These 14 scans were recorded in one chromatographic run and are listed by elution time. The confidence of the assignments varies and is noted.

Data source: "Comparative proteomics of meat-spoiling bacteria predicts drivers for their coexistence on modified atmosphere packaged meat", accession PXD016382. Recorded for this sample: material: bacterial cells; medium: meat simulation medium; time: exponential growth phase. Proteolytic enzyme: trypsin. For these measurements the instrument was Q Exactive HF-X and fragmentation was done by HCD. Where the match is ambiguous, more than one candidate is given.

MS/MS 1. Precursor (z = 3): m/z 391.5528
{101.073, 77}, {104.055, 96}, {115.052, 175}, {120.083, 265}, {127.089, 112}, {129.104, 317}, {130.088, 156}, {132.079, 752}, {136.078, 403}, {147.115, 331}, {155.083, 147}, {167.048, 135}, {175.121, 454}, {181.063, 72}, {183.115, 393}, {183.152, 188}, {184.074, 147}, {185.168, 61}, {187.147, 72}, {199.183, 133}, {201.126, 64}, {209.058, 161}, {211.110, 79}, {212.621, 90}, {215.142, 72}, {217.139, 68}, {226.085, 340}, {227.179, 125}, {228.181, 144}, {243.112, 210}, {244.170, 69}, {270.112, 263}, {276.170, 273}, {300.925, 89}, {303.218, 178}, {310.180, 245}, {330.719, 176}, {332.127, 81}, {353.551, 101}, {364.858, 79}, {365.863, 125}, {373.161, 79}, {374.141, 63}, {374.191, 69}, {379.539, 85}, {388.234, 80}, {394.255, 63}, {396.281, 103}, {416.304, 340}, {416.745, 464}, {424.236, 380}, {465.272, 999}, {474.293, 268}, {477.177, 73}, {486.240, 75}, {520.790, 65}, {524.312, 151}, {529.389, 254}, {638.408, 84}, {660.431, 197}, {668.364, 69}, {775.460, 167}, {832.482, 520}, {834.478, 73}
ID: NQPGDMLLKR isolated at M+1
Assignment confidence: almost certain, 99%
Backbone bonds with an ion: 8 of 9
Measured neutral mass: 1171.637 Da (M+1 peak)
Order not shown by the fragments: N1-Q2
What each peak is: y1 (175.12) | y2 (303.22) | y3 (416.30) | y4 (529.39) | y5 (660.43) | y5^2 (330.72) | y6 (775.46) | y6^2 (388.23) | y7 (832.48) | y7^2 (416.75) | y8^2 (465.27) | b2 (243.11) | y9-17^2 (520.79) | b2-17 (226.09) | internal PGD (270.11) | immonium Q (101.07) | immonium M (104.06)

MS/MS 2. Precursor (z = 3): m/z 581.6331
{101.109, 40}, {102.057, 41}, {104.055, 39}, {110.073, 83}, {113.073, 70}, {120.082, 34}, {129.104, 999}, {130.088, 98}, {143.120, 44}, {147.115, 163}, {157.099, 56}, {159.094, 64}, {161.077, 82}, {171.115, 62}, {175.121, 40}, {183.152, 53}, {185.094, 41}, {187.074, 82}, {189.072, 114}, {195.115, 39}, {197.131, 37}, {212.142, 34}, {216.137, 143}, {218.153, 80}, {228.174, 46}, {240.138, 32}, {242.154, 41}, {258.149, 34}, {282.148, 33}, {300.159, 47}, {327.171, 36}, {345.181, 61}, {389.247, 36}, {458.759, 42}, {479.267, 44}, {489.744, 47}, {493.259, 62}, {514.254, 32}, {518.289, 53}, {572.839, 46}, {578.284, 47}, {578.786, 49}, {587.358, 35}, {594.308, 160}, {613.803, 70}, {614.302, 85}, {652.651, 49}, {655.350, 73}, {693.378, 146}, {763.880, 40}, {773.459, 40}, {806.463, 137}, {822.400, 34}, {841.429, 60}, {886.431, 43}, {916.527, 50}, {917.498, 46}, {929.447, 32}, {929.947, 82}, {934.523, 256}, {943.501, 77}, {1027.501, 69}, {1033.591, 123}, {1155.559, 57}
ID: SKEGLAGAGEWHELEK isolated at M+2
Assignment confidence: almost certain, 99%
Backbone bonds with an ion: 10 of 15
Measured neutral mass: 1741.877 Da (M+2 peak)
Order not shown by the fragments: S1-K2, G4-L5, G7-A8, G9-E10, L14-E15
What each peak is: y1 (147.12) | y3 (389.25) | y4 (518.29) | y5 (655.35) | y6 (841.43) | y8 (1027.50) | y8^2 (514.25) | y10 (1155.56) | y10^2 (578.28) | y11^2 (613.80) | b2 (216.14) | b3 (345.18) | b5^2 (258.15) | y1-18 (129.10) | y1-17 (130.09) | b3-18 (327.17) | internal GLA (242.15) | internal EGL-18 (282.15) | internal EGL (300.16) | immonium K (101.11) | immonium E (102.06) | immonium H (110.07) | immonium W (159.09) | y10^2 iso1 (578.79) | y11^2 iso1 (614.30)

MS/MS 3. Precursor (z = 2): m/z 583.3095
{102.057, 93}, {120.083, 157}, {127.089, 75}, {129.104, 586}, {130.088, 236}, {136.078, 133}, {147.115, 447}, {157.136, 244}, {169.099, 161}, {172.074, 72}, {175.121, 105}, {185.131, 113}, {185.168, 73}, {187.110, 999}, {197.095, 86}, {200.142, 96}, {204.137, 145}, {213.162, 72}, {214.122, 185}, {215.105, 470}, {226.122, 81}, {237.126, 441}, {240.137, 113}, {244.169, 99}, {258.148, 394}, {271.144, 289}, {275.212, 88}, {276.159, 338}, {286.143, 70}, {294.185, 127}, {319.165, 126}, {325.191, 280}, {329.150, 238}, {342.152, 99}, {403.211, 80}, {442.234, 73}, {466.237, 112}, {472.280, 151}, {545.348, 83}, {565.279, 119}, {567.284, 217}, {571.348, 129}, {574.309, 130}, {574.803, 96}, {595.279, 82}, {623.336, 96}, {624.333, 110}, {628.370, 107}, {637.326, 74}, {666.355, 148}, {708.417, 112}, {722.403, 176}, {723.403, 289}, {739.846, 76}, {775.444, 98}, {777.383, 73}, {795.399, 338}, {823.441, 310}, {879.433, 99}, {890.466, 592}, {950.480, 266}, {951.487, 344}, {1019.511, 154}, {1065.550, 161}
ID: VNGVEVTFDGK isolated at M+1
Assignment confidence: almost certain, 99%
Backbone bonds with an ion: 9 of 10
Measured neutral mass: 1164.604 Da (M+1 peak)
Order not shown by the fragments: V1-N2
What each peak is: y1 (147.12) | y2 (204.14) | y3 (319.17) | y4 (466.24) | y5 (567.28) | y6 (666.36) | y7 (795.40) | y9 (951.49) | b2 (214.12) | b3 (271.14) | y1-18 (129.10) | y1-17 (130.09) | y2-17 (187.11) | y7-18 (777.38) | b2-17 (197.10) | internal GVE (286.14) | immonium E (102.06) | immonium F (120.08)

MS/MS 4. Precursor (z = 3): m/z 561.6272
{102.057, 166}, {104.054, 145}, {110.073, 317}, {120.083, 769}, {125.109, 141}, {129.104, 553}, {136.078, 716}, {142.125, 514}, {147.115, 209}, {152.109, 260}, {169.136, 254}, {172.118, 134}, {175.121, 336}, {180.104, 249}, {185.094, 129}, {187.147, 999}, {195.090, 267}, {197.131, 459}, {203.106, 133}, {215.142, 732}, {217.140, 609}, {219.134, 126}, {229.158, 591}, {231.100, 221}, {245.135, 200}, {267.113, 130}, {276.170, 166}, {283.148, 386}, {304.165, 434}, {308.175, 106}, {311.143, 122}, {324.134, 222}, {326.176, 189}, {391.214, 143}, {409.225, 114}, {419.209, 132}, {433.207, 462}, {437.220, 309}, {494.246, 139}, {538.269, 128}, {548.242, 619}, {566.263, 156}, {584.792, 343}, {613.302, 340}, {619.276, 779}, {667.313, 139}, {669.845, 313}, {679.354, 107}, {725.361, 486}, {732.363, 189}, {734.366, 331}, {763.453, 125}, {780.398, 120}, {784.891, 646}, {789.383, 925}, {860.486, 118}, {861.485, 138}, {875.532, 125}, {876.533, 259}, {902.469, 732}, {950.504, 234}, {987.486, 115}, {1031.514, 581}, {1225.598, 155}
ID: LTEIGHELGLADEER isolated at M+1
Assignment confidence: almost certain, 99%
Backbone bonds with an ion: 14 of 14
Measured neutral mass: 1681.860 Da (M+1 peak)
Order not shown by the fragments: none
What each peak is: y1 (175.12) | y2 (304.17) | y3 (433.21) | y4 (548.24) | y5 (619.28) | y6 (732.36) | y7 (789.38) | y8 (902.47) | y9 (1031.51) | y10^2 (584.79) | y11 (1225.60) | y11^2 (613.30) | y12^2 (669.85) | y13^2 (734.37) | y14^2 (784.89) | b2 (215.14) | b7 (780.40) | b9 (950.50) | y13-18^2 (725.36) | b2-18 (197.13) | a2 (187.15) | internal GH (195.09) | internal TE-28 (203.11) | internal TE (231.10) | internal HE (267.11) | internal IGH (308.18) | internal GHE (324.13) | internal EIGH (437.22) | immonium E (102.06) | immonium H (110.07)

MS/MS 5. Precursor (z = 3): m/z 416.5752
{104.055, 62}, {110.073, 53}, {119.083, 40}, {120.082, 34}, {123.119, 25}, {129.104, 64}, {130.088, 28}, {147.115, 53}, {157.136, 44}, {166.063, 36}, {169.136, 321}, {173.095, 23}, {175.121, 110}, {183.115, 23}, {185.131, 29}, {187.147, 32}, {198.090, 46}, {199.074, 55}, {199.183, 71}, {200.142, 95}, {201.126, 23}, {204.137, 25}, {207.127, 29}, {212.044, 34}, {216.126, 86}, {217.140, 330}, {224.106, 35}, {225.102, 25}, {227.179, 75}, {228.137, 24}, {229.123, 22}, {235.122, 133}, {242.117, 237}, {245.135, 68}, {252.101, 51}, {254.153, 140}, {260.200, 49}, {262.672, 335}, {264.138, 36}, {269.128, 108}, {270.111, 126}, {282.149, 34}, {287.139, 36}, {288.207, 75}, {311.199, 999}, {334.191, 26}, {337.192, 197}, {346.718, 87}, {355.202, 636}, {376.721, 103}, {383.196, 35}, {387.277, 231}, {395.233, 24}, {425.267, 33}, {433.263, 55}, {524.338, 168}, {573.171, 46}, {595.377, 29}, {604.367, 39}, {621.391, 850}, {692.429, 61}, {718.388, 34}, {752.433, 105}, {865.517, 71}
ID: TN(-17.03)AILMPHVIR
Assignment confidence: more likely than not, 70%
Also possible: another sequence or form, less likely, 30%
Measured neutral mass: 1246.704 Da
What each peak is: y1 (175.12) | y2 (288.21) | y3 (387.28) | y4 (524.34) | y4^2 (262.67) | y5 (621.39) | y5^2 (311.20) | y6 (752.43) | y6^2 (376.72) | y7 (865.52) | y7^2 (433.26) | b2 (199.07) | b3 (270.11) | b4 (383.20) | y5-17 (604.37) | b3-18 (252.10) | a3 (242.12) | a4 (355.20) | internal AI-28 (157.14) | internal AI (185.13) | internal IL-28 (199.18) | internal PH-28 (207.13) | internal LM-28 (217.14) | internal IL (227.18) | internal PH (235.12) | internal LM (245.14) | internal N(-17.03)AI (282.15) | internal PHV (334.19) | internal N(-17.03)AIL (395.23) | immonium M (104.06) | immonium H (110.07)

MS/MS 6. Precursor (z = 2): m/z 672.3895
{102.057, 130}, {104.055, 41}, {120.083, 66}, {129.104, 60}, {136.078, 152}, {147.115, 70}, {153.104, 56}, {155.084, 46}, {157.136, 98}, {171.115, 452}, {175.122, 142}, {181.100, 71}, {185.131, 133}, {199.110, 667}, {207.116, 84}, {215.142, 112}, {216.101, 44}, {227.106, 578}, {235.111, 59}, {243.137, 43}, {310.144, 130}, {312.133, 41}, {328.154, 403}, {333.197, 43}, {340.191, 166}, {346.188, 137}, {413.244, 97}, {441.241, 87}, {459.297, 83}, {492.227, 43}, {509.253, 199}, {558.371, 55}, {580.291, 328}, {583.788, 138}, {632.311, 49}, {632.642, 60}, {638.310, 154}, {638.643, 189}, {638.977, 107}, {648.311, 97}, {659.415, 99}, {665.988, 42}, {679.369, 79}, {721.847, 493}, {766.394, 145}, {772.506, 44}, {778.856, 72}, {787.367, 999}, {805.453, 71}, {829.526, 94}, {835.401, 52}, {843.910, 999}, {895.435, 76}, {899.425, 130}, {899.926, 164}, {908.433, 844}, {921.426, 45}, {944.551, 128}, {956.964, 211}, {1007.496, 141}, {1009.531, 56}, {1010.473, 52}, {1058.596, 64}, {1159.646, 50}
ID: IATNN(+0.98)GLTVAQLK
Assignment confidence: highly likely, 90%
Precursor mass error: +14.0 ppm
Backbone bonds with an ion: 9 of 12
Measured neutral mass: 1342.764 Da
Order not shown by the fragments: I1-A2, A10-L12
What each peak is: y1 (147.12) | y4 (459.30) | y5 (558.37) | y6 (659.42) | y7 (772.51) | y8 (829.53) | y9 (944.55) | y10 (1058.60) | y11 (1159.65) | b2 (185.13) | y1-18 (129.10) | a2 (157.14)

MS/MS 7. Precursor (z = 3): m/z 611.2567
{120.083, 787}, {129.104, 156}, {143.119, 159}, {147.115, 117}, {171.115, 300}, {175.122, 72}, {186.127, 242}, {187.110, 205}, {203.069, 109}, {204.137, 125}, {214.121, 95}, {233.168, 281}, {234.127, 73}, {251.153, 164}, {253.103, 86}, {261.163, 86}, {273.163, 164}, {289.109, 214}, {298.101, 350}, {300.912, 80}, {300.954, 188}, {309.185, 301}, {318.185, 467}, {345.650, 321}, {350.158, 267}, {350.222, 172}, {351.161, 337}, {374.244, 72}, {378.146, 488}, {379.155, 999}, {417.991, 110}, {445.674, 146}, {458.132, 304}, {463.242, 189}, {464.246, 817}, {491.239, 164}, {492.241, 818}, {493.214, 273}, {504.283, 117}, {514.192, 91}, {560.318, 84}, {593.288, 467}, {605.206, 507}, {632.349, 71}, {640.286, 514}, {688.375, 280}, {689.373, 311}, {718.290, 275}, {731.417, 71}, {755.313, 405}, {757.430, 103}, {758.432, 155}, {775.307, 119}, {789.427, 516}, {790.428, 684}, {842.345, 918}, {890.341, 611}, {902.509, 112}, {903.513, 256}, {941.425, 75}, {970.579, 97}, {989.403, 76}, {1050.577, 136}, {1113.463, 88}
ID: C(+57.02)HC(+57.02)FIGDVSDFDC(+57.02)AK isolated at M+1
Assignment confidence: almost certain, 99%
Backbone bonds with an ion: 11 of 14
Measured neutral mass: 1830.748 Da (M+1 peak)
Order not shown by the fragments: C1-H2, D12-A14
What each peak is: y1 (147.12) | y4 (493.21) | y5 (640.29) | y6 (755.31) | y7 (842.35) | y10 (1113.46) | b2 (298.10) | b3 (458.13) | b4 (605.21) | b5 (718.29) | b6 (775.31) | b7 (890.34) | b7^2 (445.67) | b8 (989.40) | y1-18 (129.10) | b6-18^2 (379.16) | internal FIG (318.19) | immonium F (120.08)

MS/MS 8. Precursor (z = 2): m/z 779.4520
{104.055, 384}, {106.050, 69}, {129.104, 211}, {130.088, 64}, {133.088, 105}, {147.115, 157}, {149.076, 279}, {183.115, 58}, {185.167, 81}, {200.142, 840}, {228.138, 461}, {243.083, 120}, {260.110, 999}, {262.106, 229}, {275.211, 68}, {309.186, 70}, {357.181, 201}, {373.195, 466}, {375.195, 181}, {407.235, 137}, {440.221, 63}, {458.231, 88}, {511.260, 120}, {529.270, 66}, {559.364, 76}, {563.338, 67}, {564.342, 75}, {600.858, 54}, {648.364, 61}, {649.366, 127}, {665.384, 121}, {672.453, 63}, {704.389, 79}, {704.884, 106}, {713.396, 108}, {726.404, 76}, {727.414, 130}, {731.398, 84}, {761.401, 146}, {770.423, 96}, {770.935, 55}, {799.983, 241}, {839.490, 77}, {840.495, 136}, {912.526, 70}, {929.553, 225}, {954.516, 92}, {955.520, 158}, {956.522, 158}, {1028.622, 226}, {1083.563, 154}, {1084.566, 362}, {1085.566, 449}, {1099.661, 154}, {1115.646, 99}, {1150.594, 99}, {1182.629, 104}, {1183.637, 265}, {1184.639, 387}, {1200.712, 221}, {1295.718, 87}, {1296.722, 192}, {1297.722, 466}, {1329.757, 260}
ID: NIETAVQELNGLKK isolated at M+1
Assignment confidence: almost certain, 99%
Backbone bonds with an ion: 9 of 13
Measured neutral mass: 1556.889 Da (M+1 peak)
Order not shown by the fragments: N1-I2, Q7-E8, N10-L12
What each peak is: y1 (147.12) | y2 (275.21) | y5 (559.36) | y6 (672.45) | y8 (929.55) | y9 (1028.62) | y10 (1099.66) | y11 (1200.71) | y11^2 (600.86) | y12 (1329.76) | y12^2 (665.38) | b2 (228.14) | b3 (357.18) | b4 (458.23) | b5 (529.27) | y1-18 (129.10) | y1-17 (130.09) | y8-17 (912.53) | b4-18 (440.22) | b5-18 (511.26) | a2 (200.14)

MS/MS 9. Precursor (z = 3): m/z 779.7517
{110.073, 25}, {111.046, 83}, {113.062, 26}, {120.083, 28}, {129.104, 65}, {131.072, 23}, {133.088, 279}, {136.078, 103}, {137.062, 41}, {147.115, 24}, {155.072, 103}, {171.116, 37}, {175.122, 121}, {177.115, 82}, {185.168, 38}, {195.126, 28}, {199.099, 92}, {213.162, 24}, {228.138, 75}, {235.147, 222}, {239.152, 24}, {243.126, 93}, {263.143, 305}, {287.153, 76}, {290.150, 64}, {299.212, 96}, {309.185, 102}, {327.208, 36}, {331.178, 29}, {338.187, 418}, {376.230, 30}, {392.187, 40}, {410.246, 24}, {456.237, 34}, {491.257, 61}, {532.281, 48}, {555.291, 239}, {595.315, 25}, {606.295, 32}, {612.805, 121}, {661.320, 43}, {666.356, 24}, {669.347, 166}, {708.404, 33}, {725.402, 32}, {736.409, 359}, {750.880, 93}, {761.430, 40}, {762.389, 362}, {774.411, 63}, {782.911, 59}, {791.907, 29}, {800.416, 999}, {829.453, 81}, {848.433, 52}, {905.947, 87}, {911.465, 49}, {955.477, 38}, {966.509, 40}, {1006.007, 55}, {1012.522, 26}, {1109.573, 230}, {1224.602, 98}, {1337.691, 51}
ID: LGGVTVDMN(+0.98)EIQIHPTVQQEK
Assignment confidence: highly likely, 85%
Also possible: LGGVTVDMNEIQ(+0.98)IHPTVQQEK, less likely, 5%
Precursor mass error: +27.8 ppm
Backbone bonds with an ion: 12 of 20
Measured neutral mass: 2336.233 Da
Order not shown by the fragments: L1-G2, E10-I13, P15-V17, Q18-E20
What each peak is (top candidate): y1 (147.12) | y4 (532.28) | y7 (829.45) | y8 (966.51) | y12^2 (725.40) | y13^2 (782.91) | y14^2 (848.43) | y15^2 (905.95) | y16^2 (955.48) | y17^2 (1006.01) | b2 (171.12) | b3 (228.14) | b4 (327.21) | y1-18 (129.10) | b5-18 (410.25) | a4 (299.21) | immonium H (110.07)

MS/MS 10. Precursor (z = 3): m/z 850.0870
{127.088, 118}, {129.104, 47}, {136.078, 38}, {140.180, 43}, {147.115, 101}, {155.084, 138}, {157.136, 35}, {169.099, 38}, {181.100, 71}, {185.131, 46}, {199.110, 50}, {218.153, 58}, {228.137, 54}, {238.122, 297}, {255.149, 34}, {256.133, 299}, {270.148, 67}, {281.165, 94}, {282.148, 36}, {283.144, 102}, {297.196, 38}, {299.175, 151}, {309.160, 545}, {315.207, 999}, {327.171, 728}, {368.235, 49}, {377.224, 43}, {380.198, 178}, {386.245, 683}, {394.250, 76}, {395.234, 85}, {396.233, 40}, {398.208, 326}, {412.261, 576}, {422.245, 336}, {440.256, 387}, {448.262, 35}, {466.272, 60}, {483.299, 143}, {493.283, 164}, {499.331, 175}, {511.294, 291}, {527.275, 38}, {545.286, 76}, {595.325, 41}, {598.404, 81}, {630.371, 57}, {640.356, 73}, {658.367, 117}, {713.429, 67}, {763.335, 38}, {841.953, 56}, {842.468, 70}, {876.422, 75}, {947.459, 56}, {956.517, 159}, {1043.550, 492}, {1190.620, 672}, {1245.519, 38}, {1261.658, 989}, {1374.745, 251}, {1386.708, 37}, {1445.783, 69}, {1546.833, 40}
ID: unassigned
Measured neutral mass: 2547.239 Da

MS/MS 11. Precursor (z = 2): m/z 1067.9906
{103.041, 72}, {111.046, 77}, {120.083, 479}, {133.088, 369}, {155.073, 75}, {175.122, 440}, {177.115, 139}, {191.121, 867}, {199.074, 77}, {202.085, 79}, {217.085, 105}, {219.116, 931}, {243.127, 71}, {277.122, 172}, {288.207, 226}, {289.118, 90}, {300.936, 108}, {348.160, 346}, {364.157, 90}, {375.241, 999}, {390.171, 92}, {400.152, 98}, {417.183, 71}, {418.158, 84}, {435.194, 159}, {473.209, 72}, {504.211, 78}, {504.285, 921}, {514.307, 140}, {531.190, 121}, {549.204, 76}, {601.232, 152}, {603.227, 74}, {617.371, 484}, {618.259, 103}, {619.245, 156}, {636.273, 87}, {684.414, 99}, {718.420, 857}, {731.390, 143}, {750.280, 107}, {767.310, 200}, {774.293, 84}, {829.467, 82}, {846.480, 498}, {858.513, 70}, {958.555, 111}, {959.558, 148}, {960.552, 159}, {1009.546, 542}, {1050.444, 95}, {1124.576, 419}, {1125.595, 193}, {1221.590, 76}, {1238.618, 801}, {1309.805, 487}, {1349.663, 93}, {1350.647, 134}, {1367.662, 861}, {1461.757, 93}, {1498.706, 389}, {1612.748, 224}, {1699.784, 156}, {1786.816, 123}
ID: AFESSNMENDYQTLESLR isolated at M+1
Assignment confidence: almost certain, 99%
Backbone bonds with an ion: 16 of 17
Measured neutral mass: 2133.967 Da (M+1 peak)
Order not shown by the fragments: A1-F2
What each peak is: y1 (175.12) | y2 (288.21) | y3 (375.24) | y4 (504.29) | y5 (617.37) | y6 (718.42) | y7 (846.48) | y8 (1009.55) | y9 (1124.58) | y10 (1238.62) | y11 (1367.66) | y12 (1498.71) | y13 (1612.75) | y14 (1699.78) | y15 (1786.82) | b2 (219.12) | b3 (348.16) | b4 (435.19) | b6 (636.27) | b7 (767.31) | y10-17 (1221.59) | y11-18 (1349.66) | y11-17 (1350.65) | b4-18 (417.18) | b5-18 (504.21) | b6-18 (618.26) | b6-17 (619.25) | b7-17 (750.28) | a2 (191.12) | internal ES-18 (199.07) | internal SN (202.09) | internal ES (217.09) | internal FE (277.12) | internal SSN (289.12) | internal FES (364.16) | immonium F (120.08)

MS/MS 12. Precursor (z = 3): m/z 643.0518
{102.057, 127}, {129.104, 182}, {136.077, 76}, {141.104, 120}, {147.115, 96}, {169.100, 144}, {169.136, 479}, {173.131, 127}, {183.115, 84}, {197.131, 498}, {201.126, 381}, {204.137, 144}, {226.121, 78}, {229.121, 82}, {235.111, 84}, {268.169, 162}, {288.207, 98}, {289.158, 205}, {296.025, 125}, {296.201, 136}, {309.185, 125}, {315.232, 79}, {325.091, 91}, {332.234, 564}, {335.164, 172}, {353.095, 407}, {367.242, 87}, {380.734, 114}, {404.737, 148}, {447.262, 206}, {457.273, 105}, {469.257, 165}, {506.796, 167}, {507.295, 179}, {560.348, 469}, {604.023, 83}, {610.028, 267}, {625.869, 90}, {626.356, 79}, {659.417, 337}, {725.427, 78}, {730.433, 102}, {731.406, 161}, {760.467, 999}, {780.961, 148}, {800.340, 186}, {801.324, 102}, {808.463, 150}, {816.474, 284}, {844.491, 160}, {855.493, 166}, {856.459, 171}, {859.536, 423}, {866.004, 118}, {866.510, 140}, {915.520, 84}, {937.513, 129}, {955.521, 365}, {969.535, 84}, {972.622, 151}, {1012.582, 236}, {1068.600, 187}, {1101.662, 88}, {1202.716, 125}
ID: VPVATGSLTELVTVLDK(+57.02)K
Assignment confidence: more likely than not, 70%
Also possible: another sequence or form, less likely, 30%
Measured neutral mass: 1926.134 Da
What each peak is: y1 (147.12) | y2 (332.23) | y3 (447.26) | y4 (560.35) | y5 (659.42) | y6 (760.47) | y6^2 (380.73) | y7 (859.54) | y8 (972.62) | y9 (1101.66) | y10 (1202.72) | y13^2 (730.43) | y14^2 (780.96) | y15^2 (816.47) | y16^2 (866.00) | y17^3 (610.03) | b2 (197.13) | b3 (296.20) | b4 (367.24) | b8 (725.43) | b10 (955.52) | b11 (1068.60) | y1-18 (129.10) | b6-18 (507.30) | b9-18 (808.46) | b10-18 (937.51) | a2 (169.14) | internal SL-28 (173.13) | internal SL-18 (183.12) | internal SL (201.13) | internal LD (229.12) | internal PVA (268.17) | internal LTEL (457.27) | immonium E (102.06) | y16^2 iso1 (866.51)

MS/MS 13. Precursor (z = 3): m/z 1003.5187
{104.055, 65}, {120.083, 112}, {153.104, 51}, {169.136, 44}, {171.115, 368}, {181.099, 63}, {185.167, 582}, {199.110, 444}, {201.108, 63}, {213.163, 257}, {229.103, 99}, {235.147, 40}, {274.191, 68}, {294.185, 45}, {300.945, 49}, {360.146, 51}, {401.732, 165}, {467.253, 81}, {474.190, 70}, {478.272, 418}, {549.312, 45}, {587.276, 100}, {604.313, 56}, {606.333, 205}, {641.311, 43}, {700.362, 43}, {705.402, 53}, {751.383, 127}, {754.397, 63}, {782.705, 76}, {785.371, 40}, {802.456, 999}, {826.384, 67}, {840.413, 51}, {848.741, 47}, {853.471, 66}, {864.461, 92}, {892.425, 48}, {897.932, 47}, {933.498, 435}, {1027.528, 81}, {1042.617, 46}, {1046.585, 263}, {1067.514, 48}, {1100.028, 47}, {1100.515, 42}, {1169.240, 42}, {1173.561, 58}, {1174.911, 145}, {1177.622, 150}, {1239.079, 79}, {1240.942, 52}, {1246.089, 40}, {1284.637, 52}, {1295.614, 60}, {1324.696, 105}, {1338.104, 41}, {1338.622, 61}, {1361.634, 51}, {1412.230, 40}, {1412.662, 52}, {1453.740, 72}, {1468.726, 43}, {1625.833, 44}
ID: GDHFALLVNGLGSTPLMEQYIFTNDVR isolated at M+1
Assignment confidence: more likely than not, 70%
Also possible: GDHFALLVN(+0.98)GLGSTPLMEQYIFTNDVR, less likely, 20%
Either deamidation, or the instrument picked a heavier isotope.
Measured neutral mass: 3007.534 Da (M+1 peak)
What each peak is (top candidate): y2 (274.19) | y5 (604.31) | y6 (751.38) | y7 (864.46) | y8 (1027.53) | y10 (1284.64) | y13 (1625.83) | b6 (641.31) | b7 (754.40) | b8 (853.47) | b12-17 (1177.62) | immonium M (104.06) | immonium F (120.08)

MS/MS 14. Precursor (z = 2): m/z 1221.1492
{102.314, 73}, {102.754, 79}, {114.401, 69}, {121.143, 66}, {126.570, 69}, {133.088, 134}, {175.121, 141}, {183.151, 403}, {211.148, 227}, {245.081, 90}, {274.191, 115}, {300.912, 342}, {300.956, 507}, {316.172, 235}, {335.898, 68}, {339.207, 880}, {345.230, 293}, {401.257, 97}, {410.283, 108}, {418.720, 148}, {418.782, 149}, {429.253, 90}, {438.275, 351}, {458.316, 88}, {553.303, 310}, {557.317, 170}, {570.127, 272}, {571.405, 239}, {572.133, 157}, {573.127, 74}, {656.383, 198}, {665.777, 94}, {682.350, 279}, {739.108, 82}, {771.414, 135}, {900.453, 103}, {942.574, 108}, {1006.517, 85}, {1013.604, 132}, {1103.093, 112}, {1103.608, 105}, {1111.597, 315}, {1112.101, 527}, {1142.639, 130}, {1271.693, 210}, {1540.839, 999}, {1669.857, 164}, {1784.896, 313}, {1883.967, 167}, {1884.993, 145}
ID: FAPIQVDEPTAEEAEEILLGLR isolated at M+1
Assignment confidence: almost certain, 99%
Backbone bonds with an ion: 15 of 21
Measured neutral mass: 2440.284 Da (M+1 peak)
Order not shown by the fragments: F1-A2, P9-A11, E15-I17, G20-L21
What each peak is: y1 (175.12) | y3 (345.23) | y4 (458.32) | y5 (571.41) | y8 (942.57) | y9 (1013.60) | y10 (1142.64) | y11 (1271.69) | y14 (1540.84) | y15 (1669.86) | y16 (1784.90) | y17 (1883.97) | y18^2 (1006.52) | y20^2 (1111.60) | b3 (316.17) | b4 (429.25) | b5 (557.32) | b6 (656.38) | b7 (771.41) | b8 (900.45) | y20-17^2 (1103.09) | a4 (401.26) | internal PIQ (339.21) | internal PIQV (438.28) | internal PIQVD (553.30) | internal PIQVDE (682.35) | y20^2 iso1 (1112.10)